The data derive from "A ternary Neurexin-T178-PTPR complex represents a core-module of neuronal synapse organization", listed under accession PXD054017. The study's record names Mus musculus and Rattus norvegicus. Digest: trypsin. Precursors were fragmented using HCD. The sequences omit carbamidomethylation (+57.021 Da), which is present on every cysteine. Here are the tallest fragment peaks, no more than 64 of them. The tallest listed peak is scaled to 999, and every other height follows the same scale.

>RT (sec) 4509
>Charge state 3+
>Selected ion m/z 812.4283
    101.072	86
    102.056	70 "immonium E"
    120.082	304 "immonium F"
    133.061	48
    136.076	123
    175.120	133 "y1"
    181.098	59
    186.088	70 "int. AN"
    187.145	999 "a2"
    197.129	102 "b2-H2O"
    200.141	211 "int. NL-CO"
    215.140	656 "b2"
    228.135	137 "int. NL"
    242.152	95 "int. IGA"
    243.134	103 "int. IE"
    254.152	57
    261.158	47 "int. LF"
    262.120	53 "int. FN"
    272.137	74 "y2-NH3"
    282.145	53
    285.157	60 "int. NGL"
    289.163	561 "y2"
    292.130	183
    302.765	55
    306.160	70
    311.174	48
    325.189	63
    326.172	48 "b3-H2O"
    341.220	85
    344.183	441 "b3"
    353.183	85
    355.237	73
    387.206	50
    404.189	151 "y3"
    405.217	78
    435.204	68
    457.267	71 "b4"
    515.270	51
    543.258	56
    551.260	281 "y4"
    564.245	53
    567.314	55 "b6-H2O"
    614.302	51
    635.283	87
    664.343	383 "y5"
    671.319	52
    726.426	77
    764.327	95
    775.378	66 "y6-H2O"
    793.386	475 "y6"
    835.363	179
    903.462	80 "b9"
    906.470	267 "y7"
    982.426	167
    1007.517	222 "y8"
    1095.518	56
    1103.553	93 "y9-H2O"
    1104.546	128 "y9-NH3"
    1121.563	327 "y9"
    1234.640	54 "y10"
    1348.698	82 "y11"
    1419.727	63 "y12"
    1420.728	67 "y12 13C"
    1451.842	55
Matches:
- TIEIGAFNGLANLNTLELFDNR, probability 99%
Modified residues: none; Share of listed intensity explained: 76%; Backbone bonds with an ion: 16 of 21; Protein's organism: Mus musculus